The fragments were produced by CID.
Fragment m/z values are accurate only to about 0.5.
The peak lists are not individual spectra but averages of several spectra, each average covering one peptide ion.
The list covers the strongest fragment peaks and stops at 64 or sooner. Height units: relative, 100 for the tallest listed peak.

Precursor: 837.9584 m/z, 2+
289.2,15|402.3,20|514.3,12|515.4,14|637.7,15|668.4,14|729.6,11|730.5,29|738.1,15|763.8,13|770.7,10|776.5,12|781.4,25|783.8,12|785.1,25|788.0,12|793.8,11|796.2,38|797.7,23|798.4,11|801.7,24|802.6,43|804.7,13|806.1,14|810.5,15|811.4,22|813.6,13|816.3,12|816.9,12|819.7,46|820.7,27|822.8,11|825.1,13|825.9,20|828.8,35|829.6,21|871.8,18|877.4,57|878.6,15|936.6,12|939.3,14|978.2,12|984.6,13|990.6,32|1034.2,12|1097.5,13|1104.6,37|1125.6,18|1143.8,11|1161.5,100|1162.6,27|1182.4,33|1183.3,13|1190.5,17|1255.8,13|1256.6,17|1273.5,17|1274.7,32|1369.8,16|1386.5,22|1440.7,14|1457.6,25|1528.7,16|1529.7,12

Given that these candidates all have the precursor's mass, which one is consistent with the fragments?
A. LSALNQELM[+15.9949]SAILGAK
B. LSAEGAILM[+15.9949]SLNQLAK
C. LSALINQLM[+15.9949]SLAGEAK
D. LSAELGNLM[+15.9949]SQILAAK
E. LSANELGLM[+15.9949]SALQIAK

Answer: D

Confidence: 0.99
Matched peaks:
289.2 → y3
402.3 → y4
514.3 → b5
515.4 → y5
668.4 → b7-NH3
730.5 → y7
738.1 → y14++
781.4 → b8-NH3 or y15++
798.4 → b8
828.8 → precursor-H2O++
877.4 → y8
878.6 → y8 isotope
990.6 → y9
1104.6 → y10
1161.5 → y11
1162.6 → y11 isotope
1256.6 → b12-NH3 or y12-H2O
1273.5 → b12
1274.7 → y12
1369.8 → b13-NH3
1440.7 → b14-NH3
1528.7 → b15
1529.7 → b15 isotope